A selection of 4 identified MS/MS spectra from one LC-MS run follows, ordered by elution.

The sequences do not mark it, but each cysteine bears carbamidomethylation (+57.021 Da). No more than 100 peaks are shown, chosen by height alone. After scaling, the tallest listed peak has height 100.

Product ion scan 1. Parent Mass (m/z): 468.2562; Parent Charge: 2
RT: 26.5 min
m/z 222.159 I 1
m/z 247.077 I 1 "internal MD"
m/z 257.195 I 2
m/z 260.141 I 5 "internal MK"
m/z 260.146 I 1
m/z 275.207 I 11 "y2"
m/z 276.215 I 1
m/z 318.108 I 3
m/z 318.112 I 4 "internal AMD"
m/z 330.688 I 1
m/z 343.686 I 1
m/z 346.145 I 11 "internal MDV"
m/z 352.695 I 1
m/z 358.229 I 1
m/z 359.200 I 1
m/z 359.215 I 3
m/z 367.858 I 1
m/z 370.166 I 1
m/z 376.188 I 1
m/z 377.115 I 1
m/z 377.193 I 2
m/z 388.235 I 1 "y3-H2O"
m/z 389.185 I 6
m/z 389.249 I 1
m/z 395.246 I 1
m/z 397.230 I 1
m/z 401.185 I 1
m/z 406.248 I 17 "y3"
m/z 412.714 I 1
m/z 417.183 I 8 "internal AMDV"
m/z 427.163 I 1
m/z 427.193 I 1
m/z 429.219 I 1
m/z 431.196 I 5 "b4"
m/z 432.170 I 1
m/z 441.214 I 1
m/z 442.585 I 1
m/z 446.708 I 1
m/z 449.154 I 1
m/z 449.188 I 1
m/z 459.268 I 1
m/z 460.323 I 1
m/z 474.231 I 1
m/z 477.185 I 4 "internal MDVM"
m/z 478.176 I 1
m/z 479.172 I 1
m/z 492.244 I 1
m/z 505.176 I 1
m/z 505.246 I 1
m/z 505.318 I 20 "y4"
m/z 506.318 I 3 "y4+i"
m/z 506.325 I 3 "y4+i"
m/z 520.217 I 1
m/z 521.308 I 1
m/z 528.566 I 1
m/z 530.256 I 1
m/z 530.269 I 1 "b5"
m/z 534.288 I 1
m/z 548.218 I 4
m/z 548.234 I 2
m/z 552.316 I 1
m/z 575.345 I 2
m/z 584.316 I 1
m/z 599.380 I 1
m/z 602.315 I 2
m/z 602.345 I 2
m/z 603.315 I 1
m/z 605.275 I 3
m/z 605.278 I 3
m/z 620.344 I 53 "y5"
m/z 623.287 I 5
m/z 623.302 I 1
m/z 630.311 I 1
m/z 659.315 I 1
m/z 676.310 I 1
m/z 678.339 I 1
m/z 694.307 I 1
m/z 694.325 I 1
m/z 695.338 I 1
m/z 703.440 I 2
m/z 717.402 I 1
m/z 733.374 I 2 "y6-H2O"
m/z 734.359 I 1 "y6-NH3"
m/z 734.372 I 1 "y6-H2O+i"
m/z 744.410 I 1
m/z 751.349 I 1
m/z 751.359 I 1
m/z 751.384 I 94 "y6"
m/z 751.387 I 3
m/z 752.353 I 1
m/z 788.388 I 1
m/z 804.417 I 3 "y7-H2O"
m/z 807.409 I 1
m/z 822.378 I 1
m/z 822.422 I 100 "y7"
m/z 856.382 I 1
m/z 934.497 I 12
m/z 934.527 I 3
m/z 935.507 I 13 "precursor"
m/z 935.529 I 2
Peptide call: LAMDVMKK
Probability correct: 99%
Precursor mass error: -0.2 ppm
Bonds covered: 6 of 7

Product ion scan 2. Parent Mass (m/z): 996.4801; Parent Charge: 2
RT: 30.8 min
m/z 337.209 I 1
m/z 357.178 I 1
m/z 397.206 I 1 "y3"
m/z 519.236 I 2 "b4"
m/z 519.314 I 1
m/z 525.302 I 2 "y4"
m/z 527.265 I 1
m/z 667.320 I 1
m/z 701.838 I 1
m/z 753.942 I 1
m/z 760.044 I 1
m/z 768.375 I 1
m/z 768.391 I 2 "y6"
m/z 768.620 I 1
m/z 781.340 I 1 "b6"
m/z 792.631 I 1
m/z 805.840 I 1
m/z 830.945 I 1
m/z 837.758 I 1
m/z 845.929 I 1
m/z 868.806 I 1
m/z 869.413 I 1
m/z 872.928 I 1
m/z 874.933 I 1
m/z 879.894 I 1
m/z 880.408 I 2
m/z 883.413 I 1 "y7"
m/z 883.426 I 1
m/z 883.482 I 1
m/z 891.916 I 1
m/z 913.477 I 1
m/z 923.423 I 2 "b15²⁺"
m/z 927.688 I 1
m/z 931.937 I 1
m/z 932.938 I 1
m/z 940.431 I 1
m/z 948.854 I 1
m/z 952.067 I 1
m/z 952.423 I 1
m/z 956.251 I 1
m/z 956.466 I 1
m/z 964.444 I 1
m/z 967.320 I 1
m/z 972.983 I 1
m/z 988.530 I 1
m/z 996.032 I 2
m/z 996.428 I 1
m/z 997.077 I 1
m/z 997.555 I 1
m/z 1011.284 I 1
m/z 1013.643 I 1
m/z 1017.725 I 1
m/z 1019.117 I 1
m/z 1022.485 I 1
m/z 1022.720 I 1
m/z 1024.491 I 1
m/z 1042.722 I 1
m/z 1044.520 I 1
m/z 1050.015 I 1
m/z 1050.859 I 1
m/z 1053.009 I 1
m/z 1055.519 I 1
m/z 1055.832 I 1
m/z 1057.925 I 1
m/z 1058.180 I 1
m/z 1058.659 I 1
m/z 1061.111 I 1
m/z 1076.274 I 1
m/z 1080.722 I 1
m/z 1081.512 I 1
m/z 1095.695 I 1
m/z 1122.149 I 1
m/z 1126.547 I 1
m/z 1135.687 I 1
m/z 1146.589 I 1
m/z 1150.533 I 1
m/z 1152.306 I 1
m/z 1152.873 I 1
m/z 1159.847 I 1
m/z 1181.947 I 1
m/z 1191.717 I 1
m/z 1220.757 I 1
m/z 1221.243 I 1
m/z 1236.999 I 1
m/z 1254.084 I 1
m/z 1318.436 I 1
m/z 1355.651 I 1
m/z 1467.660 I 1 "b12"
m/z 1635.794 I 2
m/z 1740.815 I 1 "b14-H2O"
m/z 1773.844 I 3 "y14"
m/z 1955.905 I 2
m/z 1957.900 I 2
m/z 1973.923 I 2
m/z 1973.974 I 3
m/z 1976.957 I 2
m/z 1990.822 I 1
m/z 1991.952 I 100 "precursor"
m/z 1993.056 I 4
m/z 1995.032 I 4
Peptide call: AFHYFDSIKDQDKYSK
Probability correct: 90%
Precursor mass error: +1.6 ppm
Bonds covered: 8 of 15
Species: Chryseobacterium nematophagum

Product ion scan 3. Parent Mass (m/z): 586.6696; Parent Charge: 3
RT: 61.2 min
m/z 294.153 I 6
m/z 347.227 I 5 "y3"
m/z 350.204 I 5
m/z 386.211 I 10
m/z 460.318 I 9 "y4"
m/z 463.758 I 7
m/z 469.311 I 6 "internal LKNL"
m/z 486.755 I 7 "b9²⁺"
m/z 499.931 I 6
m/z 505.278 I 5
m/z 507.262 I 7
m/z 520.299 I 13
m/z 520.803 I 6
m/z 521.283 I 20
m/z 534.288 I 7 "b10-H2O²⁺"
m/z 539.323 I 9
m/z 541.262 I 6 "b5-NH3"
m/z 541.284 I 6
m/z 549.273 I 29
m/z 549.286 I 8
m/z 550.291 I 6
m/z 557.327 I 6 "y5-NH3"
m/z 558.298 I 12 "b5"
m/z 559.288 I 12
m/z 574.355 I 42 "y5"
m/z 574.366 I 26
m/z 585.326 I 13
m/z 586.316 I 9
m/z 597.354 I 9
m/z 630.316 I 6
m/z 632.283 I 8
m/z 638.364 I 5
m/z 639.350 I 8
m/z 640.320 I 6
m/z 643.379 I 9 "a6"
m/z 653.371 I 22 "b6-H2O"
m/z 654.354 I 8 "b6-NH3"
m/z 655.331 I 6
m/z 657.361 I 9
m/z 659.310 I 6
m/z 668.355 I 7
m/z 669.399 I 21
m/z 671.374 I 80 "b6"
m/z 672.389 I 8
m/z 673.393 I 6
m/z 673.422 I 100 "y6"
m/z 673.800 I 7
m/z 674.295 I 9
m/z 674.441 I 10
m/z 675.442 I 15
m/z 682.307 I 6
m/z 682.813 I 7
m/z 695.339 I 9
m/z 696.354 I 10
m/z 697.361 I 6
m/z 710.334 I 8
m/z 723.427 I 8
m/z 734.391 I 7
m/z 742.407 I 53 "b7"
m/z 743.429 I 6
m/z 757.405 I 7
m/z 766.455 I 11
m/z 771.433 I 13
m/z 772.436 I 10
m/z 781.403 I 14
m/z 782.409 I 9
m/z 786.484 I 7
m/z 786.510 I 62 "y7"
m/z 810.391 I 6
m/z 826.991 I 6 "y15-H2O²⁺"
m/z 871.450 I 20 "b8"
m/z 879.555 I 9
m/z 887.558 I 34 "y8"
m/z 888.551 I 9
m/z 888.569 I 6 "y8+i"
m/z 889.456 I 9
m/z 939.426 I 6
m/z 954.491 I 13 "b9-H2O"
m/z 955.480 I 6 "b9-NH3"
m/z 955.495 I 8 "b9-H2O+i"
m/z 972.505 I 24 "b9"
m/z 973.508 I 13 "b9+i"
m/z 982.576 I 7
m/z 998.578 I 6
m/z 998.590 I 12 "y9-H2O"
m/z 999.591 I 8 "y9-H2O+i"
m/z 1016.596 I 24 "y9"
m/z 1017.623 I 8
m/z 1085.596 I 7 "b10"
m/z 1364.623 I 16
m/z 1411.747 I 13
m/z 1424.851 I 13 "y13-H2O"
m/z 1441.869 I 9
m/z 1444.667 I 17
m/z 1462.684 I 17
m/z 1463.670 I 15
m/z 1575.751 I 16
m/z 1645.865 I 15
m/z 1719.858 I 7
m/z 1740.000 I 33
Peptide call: SDLKNLAETLVNLTVK
Probability correct: 99%
Precursor mass error: -3.7 ppm
Bonds covered: 9 of 15
Species: Chryseobacterium nematophagum

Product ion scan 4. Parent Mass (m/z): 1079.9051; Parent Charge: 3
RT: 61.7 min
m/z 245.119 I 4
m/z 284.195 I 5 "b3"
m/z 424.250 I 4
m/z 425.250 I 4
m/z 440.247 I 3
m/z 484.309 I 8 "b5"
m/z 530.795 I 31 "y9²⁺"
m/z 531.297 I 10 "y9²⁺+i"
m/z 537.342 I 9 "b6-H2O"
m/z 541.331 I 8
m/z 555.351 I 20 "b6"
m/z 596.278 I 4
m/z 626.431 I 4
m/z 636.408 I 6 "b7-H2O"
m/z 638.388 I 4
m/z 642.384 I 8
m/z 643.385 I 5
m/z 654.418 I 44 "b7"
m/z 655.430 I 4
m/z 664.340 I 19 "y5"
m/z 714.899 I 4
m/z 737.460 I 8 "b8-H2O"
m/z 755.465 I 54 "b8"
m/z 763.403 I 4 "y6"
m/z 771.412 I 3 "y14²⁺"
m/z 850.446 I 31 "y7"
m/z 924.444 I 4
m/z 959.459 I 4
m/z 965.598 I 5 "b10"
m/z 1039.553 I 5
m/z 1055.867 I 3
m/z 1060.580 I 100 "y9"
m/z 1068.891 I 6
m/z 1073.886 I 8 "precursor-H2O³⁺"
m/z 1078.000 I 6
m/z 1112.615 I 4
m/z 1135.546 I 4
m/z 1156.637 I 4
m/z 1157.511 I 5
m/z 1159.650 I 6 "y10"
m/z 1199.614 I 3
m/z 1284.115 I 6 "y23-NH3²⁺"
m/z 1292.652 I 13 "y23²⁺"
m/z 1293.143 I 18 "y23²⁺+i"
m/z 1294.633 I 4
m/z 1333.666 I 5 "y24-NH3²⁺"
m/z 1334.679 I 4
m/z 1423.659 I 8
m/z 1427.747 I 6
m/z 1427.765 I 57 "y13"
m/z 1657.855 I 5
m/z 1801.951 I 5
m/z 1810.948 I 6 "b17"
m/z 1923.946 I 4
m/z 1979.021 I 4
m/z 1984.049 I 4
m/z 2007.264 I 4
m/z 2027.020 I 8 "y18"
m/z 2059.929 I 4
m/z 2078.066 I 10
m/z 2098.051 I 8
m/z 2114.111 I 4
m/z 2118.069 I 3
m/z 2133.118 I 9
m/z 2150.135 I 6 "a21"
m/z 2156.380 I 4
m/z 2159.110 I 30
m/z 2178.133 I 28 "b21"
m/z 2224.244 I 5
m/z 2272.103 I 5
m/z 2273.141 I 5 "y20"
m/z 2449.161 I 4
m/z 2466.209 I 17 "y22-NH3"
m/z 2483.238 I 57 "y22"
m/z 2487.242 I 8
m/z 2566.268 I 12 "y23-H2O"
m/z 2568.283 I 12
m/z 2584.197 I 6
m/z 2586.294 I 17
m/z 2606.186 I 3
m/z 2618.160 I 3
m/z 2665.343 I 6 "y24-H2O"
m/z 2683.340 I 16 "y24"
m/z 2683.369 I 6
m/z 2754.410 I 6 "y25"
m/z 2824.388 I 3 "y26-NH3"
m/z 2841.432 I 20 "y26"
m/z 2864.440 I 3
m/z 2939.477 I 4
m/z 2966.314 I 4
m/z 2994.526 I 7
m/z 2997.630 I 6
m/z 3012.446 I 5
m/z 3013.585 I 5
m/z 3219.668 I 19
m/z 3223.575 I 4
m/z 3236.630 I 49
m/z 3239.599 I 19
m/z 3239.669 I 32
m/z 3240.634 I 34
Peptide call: AVLISAVTPIM[+15.9949]VQNENNPNGVPISVFNDIR
Probability correct: 99%
Precursor mass error: +2.2 ppm
Bonds covered: 15 of 29
Species: Chryseobacterium nematophagum

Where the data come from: Material from Chryseobacterium nematophagum was analysed. Sample conditions: material: culture supernatant (secreted proteins); time: overnight culture; extract: TCA precipitation. Peptides were generated by digestion with trypsin. Which instrument? timsTOF HT.